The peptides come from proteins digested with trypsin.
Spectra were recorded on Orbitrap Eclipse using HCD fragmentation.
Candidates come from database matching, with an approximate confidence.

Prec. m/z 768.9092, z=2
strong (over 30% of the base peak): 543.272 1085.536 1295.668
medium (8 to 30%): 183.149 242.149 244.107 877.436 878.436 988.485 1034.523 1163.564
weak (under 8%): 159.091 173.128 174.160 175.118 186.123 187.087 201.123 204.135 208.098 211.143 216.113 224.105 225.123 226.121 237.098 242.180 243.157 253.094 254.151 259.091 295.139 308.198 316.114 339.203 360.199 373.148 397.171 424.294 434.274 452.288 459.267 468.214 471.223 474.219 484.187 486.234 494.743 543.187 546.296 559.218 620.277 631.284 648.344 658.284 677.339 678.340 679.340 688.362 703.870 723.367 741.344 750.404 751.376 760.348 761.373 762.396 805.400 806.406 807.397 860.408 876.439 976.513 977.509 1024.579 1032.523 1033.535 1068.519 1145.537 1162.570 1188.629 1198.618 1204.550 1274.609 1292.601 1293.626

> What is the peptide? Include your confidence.
LQPLPPEC(cam)VGSAIR (99%)

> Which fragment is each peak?
543.272 [y10++], 1085.536 [y10], 1295.668 [y12], 242.149 [b2], 183.149 [int. PL-CO], 988.485 [y9], 1034.523 [b9], 211.143 [int. PL], 648.344 [y12++], 339.203 [b3], 225.123 [b2-NH3], 494.743 [y9++], 175.118 [y1], 452.288 [b4], 1198.618 [y11], 762.396 [y7], 424.294 [a4], 1068.519 [y10-NH3], 434.274 [b4-H2O], 486.234 [y9-NH3++], 484.187 [int. PPEC(cam)], 308.198 [int. PLP], 703.870 [y13-NH3++]
Probable co-eluting peptide: GWEEGVAQMSVGQR, charge 2, m/z 767.36; its peaks: 244.107 [b2], 360.199 [y3], 373.148 [b3], 459.267 [y4], 546.296 [y5], 658.284 [b6], 677.339 [y6], 805.400 [y7], 1032.523 [y10]